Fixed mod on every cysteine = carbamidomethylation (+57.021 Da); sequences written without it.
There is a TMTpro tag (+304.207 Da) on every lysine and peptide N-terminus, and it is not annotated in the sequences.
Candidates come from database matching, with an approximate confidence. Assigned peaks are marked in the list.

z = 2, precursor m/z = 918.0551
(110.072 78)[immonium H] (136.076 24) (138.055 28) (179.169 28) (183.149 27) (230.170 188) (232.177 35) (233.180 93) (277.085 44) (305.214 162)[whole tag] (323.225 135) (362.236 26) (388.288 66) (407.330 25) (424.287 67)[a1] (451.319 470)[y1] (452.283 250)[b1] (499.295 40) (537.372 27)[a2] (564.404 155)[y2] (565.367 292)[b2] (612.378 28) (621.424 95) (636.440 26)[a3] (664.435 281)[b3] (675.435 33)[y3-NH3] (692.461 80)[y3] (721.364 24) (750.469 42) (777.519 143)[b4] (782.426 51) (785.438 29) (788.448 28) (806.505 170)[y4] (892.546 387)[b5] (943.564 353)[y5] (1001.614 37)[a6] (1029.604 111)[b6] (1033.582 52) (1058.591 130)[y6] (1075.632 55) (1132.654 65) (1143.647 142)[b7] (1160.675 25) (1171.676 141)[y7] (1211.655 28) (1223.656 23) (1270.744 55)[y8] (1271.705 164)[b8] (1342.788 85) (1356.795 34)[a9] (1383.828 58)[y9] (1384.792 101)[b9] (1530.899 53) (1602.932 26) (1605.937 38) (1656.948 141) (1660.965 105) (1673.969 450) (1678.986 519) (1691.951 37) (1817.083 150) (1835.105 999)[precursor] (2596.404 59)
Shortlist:
#1 FLVLDHNQLK, secure
PTMs: only the fixed ones | Formula: C73[13C]14H141N17[15N]4O21 | Calculated mass: 1834.0962 Da | Error: -0.3 ppm | Matched intensity: 62% | Protein: Phospholipase A2 inhibitor-like (LOC103067282, A0A9F2WLC3) | Position in protein: 155-164 | Protein's organism: Python bivittatus | Neutral mass: 1834.096 Da

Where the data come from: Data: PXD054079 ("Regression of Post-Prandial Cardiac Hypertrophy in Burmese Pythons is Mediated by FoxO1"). Sample species: Python bivittatus. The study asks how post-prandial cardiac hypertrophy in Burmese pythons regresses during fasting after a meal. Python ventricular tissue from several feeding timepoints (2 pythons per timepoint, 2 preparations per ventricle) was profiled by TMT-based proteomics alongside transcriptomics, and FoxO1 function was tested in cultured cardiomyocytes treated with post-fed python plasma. Conditions of this sample: material: heart ventricle tissue; mixed: pooled feeding timepoints (TMT multiplex). The protein sample was treated with trypsin for digestion. Analysis was carried out on Q Exactive HF-X. Fragment m/z values are singly charged equivalents where a charge could be assigned, and as recorded otherwise.